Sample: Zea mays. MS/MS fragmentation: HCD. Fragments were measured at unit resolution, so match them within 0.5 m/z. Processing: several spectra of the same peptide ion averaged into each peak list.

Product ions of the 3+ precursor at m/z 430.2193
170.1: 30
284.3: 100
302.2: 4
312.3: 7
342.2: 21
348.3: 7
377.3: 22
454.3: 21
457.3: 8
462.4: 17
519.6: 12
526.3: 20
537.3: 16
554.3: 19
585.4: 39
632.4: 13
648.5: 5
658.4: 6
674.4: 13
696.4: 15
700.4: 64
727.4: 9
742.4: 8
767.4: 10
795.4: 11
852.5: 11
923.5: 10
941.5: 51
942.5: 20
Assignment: LHPAAVDDWHK
Est. probability: 0.99
Elemental formula: C59H85N17O16 | Matched intensity: 56% | Cleavages seen: 5 of 10 | Stretches of unproven order: L1-H2, A4-V6, D8-W9, H10-K11
Peak identities:
284.3: y2
348.3: b3
462.4: y8-18^2 or a5
519.6: y9^2
585.4: y4
700.4: y5
852.5: y7-18
923.5: y8-18
941.5: y8
942.5: y8+i